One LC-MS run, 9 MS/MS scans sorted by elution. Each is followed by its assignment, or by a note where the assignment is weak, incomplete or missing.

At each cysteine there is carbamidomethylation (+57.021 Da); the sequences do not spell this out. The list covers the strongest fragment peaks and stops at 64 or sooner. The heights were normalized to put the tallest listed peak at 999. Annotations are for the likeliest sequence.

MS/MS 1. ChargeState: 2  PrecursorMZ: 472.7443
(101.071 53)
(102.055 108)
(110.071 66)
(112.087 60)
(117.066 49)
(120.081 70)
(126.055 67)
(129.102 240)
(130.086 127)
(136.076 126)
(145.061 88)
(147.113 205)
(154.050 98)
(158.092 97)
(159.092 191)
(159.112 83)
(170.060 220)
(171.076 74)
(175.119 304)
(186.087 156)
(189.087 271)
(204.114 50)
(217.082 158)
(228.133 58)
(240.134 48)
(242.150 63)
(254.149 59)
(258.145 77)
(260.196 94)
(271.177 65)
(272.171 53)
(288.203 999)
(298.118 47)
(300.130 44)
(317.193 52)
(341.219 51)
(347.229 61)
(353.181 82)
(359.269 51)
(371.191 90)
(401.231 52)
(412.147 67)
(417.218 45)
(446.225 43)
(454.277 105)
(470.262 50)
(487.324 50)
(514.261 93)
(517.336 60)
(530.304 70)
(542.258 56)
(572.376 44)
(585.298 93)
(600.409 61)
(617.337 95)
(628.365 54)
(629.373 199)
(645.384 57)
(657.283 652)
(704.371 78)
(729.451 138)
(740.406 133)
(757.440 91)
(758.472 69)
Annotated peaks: y1 +R = 175.119, y2 +L = 288.203, y6++ = 401.231, b2 +[+27.9949]-DR = 300.130, b4 +EL = 542.258, b5 +D = 657.283, y1-NH3 = 158.092, y2-NH3 = 271.177, b3-NH3 = 412.147, a4 = 514.261, imm E = 102.055, imm R-NH3 = 112.087
Assignment: [+27.9949]-DRELDLR
Chance of being right: 0.75
Other candidates: other - 0.25

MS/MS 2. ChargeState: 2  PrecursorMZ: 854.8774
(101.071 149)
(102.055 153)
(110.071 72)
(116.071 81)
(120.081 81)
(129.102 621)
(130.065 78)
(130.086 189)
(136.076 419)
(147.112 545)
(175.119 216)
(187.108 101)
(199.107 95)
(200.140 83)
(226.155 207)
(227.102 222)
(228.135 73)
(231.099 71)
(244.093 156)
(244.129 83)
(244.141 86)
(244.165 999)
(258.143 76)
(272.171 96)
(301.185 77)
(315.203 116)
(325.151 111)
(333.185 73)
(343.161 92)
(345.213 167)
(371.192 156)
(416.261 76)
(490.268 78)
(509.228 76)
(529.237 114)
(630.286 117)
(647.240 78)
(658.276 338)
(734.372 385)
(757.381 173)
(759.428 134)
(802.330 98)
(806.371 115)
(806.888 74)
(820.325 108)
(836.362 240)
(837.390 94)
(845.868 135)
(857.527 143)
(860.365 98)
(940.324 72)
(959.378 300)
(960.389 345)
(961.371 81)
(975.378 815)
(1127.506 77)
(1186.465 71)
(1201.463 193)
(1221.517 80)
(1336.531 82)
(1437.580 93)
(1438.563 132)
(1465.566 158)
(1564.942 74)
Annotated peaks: y1 +K = 147.112, y2 +P = 244.165, y3 +T = 345.213, y6 +PEY = 734.372, b4 = 529.237, b5 +E = 658.276, b7 +W[+15.9949]D = 975.378, b9 +PE = 1201.463, b11 +YT = 1465.566, y1-H2O = 129.102, y1-NH3 = 130.086, y2-H2O = 226.155, y4-H2O = 490.268, a5 = 630.286, a11 = 1437.580, precursor-H2O++ = 845.868, int. TP = 199.107, int. PE = 227.102, imm E = 102.055, imm Y = 136.076
Assignment: NREEEW[+15.9949]DPEYTPK
Chance of being right: 0.75
Other candidates: other - 0.25

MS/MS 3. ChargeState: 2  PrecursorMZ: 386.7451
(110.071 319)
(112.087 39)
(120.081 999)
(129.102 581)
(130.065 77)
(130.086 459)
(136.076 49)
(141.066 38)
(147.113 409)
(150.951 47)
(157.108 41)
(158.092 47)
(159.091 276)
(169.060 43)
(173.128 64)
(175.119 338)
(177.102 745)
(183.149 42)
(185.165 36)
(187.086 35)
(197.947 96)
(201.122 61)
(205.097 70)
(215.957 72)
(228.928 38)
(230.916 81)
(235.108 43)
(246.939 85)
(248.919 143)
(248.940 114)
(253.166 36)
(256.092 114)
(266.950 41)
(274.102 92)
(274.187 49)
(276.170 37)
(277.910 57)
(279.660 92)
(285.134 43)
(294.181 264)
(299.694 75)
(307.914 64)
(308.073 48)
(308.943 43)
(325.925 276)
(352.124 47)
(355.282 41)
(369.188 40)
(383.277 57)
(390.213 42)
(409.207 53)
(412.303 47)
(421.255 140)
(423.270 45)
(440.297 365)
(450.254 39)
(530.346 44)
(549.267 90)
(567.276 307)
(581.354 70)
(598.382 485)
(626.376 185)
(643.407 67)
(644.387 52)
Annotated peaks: y1 +R = 175.119, y2 +T = 276.170, y4 +GG = 390.213, b3 +RLL = 383.277, b4 +G = 440.297, y1-H2O = 157.108, y1-NH3 = 158.092, b2-NH3 = 253.166, b4-NH3 = 423.270, a3 = 355.282, a4 = 412.303, imm R-NH3 = 112.087
Assignment: RLLGGTR
Chance of being right: 0.55
Other candidates: other - 0.45

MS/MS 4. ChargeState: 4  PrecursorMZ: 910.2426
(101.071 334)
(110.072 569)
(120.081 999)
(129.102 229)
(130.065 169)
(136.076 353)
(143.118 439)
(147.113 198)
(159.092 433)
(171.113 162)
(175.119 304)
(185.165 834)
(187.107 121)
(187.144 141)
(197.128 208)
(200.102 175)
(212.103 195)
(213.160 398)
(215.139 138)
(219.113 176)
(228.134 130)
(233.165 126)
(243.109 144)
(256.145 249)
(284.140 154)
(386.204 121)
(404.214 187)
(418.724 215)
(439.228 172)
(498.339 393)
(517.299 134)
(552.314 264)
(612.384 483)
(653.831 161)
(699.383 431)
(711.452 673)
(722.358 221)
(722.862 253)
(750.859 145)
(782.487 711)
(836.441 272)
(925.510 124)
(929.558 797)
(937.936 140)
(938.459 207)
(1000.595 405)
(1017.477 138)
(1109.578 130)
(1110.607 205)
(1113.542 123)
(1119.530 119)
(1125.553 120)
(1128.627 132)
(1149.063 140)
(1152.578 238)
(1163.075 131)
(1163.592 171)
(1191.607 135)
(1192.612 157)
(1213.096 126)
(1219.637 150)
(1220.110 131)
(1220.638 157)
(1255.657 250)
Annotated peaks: y1 +R = 175.119, y4 +PLL = 498.339, y5 +N = 612.384, y6 +V = 711.452, y7 +A = 782.487, y8 +F = 929.558, y9 +A = 1000.595, b2 +VI = 213.160, b10 = 1125.553, b22++ = 1163.075, b23++ +L = 1219.637, a2 = 185.165, int. IG-CO = 143.118, int. IG = 171.113, int. TL-CO = 187.144, int. TL-H2O = 197.128, int. AQ = 200.102, int. NP = 212.103, int. TL = 215.139, int. AF = 219.113, int. IN = 228.134, int. QN = 243.109, imm Q = 101.071, imm H = 110.072, imm F = 120.081
Assignment: VIGTLEEVHM[+15.9949]PQNGINHPGITALAQAFAVNPLLR picked at isotope +1
Chance of being right: 0.60
Other candidates: VIGTLEEVHM[+15.9949]PQN[+0.9840]GINHPGITALAQAFAVNPLLR - 0.25; VIGTLEEVHM[+15.9949]PQNGIN[+0.9840]HPGITALAQAFAVNPLLR - 0.05
Protein match: Ran GTPase-activating protein 1 (RANGAP1, P46060)

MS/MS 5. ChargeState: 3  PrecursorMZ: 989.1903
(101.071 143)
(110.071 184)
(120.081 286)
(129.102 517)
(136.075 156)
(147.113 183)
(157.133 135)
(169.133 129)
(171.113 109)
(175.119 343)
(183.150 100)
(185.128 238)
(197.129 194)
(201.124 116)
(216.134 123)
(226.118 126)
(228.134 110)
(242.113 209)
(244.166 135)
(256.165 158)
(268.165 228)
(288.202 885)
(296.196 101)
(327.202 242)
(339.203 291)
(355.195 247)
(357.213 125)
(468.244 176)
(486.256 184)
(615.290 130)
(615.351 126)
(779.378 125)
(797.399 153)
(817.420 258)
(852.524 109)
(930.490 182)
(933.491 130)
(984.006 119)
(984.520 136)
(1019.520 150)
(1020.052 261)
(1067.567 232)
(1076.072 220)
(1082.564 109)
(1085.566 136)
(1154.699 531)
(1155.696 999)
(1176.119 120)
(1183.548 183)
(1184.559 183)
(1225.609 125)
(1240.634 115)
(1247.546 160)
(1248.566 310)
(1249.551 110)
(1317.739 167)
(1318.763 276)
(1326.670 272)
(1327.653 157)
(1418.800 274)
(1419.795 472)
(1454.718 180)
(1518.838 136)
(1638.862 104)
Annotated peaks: y1 +R = 175.119, y2 +L = 288.202, y7 = 817.420, y8 +L = 930.490, y9 +H = 1067.567, y11 +AS = 1225.609, y12 +T = 1326.670, y13 +Q = 1454.718, y15 +AL = 1638.862, y17++ +VQ = 933.491, y18++ +T = 984.006, y19++ +A = 1019.520, y20++ +L = 1076.072, y22++ +TV = 1176.119, b2 +LS = 201.124, b3 +K[+27.9949] = 357.213, b4 +E = 486.256, b5 +E = 615.290, b3-H2O = 339.203, b4-H2O = 468.244, b7-H2O = 797.399, b10-H2O = 1082.564, imm Q = 101.071, imm H = 110.071
Assignment: LSK[+27.9949]EETVLATVQALQTASHLSQQADLR
Chance of being right: 0.50
Other candidates: [+27.9949]-LSKEETVLATVQALQTASHLSQQADLR - 0.40
These differ only in where the modification sits.
Protein match: Dolichyl-diphosphooligosaccharide--protein glycosyltransferase subunit 2 (RPN2, P04844)

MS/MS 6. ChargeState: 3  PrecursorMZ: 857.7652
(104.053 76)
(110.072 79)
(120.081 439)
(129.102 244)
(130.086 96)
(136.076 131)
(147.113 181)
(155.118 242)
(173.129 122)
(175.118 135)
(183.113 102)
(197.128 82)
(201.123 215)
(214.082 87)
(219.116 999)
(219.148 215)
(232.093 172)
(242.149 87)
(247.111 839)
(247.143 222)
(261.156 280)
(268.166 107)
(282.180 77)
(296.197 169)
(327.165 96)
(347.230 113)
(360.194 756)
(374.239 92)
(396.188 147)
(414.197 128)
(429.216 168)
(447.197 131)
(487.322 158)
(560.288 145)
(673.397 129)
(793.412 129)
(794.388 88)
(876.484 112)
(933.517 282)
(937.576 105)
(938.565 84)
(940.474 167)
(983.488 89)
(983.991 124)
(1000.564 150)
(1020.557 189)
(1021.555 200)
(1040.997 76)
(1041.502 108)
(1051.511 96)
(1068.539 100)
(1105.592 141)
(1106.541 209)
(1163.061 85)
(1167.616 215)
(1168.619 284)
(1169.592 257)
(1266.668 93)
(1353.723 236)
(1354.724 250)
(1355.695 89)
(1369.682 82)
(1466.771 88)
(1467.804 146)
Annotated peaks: y1 +K = 147.113, y3 +SL = 347.230, y7 = 793.412, y8 +F = 940.474, y9 +Q = 1068.539, y10 +T = 1169.592, y1-H2O = 129.102, y1-NH3 = 130.086, y8-CH4SO = 876.484, y9-NH3 = 1051.511, y10-CH4SO = 1105.592, imm M = 104.053, imm F = 120.081, imm Y = 136.076
Assignment: FFDQYRSGSLSLTQFADM[+15.9949]ISLK picked at isotope +1
Chance of being right: 0.90
Modifications: oxidation on M18; Protein match: Desmoplakin (DSP, P15924)

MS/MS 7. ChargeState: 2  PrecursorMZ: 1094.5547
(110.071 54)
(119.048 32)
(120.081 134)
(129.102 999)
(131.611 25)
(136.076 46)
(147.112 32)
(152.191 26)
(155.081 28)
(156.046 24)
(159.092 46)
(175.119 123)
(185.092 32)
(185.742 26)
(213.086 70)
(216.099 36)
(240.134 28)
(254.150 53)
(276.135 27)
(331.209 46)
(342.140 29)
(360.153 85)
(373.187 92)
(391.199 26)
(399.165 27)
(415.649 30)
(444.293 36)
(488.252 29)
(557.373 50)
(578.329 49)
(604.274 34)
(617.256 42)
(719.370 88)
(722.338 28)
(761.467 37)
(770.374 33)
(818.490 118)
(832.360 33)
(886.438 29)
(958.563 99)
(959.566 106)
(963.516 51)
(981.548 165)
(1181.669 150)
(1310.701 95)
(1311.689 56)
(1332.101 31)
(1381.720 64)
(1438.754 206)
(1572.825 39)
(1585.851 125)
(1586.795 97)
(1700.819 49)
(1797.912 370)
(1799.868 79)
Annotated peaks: y1 +R = 175.119, y3 +GV = 331.209, y4 +L = 444.293, y5 +L = 557.373, y7 +GF = 761.467, y8 +G = 818.490, y9 +Y = 981.548, y11 +SI = 1181.669, y12 +E = 1310.701, y13 +A = 1381.720, y14 +G = 1438.754, y15 +F = 1585.851, y17 +PD = 1797.912, y18++ +K = 963.516, b3 +[+27.9949]-SFK = 391.199, b4 +P = 488.252, b11++ = 604.274, b3-H2O = 373.187, int. PD-CO = 185.092, int. PD = 213.086, int. FGA = 276.135, int. PDF = 360.153, int. PDFGAE = 617.256, imm F = 120.081, imm Y = 136.076
Assignment: [+27.9949]-SFKPDFGAESIYGGFLLGVR
Chance of being right: 0.85
Other candidates: other - 0.15
Modifications: formylation on the N-terminus; Error: -2.4 ppm; Protein match: Coatomer subunit beta' (COPB2, P35606)

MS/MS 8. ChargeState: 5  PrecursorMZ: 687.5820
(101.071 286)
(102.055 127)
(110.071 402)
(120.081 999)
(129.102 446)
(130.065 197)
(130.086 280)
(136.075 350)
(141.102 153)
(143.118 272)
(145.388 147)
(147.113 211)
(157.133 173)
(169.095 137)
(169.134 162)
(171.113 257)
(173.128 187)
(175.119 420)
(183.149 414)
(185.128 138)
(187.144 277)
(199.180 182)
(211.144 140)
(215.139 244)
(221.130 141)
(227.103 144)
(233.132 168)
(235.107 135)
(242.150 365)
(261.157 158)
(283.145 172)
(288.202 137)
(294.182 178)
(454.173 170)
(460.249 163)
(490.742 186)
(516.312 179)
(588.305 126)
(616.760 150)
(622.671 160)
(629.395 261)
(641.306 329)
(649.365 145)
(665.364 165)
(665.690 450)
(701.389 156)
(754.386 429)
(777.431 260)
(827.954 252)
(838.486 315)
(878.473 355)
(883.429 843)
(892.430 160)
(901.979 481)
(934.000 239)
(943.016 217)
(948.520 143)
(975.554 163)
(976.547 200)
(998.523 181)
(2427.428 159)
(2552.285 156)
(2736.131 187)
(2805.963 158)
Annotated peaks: y1 +R = 175.119, y7 = 838.486, y8 +H = 975.554, y14++ = 777.431, y15++ +T = 827.954, y16++ +T = 878.473, b6 = 641.306, b7 +L = 754.386, b8 +E = 883.429, b9++ +P = 490.742, y17-NH3++ = 934.000, a2 = 235.107, int. GLA = 242.150, imm Q = 101.071, imm E = 102.055, imm H = 110.071, imm F = 120.081
Assignment: DFAHLGLEPITLLQQTTSGLAHLHSLNIVHR picked at isotope +2
Chance of being right: 0.85
Other candidates: other - 0.15
Modifications: none; Protein match: Serine/threonine-protein kinase/endoribonuclease IRE1 (ERN1, O75460)

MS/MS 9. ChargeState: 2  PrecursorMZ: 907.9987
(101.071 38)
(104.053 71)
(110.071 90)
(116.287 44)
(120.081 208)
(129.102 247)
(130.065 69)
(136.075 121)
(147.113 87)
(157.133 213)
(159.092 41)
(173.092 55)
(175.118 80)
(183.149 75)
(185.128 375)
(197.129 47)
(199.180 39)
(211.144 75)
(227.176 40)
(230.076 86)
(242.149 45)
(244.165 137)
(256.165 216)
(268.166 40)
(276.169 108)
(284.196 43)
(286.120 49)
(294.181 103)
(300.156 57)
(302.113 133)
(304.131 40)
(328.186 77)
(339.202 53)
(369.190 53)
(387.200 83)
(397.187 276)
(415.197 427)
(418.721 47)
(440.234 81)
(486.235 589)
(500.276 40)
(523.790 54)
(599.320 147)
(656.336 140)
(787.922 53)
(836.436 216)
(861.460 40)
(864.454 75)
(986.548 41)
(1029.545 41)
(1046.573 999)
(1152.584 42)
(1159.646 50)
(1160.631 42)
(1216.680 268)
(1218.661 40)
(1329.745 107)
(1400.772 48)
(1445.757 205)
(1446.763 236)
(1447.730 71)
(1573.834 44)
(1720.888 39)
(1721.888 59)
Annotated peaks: y1 +R = 175.118, y4 +HAG = 440.234, y8 = 836.436, y8++ = 418.721, y10 +PL = 1046.573, y10++ = 523.790, y11 +L = 1159.646, y12 +G = 1216.680, y13 +L = 1329.745, b2 +[+27.9949]-WS = 302.113, b3 +L = 415.197, b4 +A = 486.235, b5 +L = 599.320, b6 +G = 656.336, y10-NH3 = 1029.545, b3-H2O = 397.187, a3 = 387.200, int. LA-CO = 157.133, int. LP-CO = 183.149, int. LA = 185.128, int. LP = 211.144, int. ALG = 242.149, int. GLP = 268.166, int. LGL = 284.196, int. LGE = 300.156, imm H = 110.071, imm W = 159.092
Assignment: [+27.9949]-WSLALGLPLPLGEHAGR
Chance of being right: 0.90
Modifications: formylation on the N-terminus; Error: -0.6 ppm; Protein match: Enhancer of mRNA-decapping protein 3 (EDC3, Q96F86)

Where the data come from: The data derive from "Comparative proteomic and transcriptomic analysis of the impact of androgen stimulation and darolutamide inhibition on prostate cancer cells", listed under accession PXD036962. Taxonomy: Homo sapiens. Conditions of this sample: strain: VCaP; material: prostate cancer cell line. Proteins were proteolysed with trypsin. Setup: Q Exactive Plus, HCD.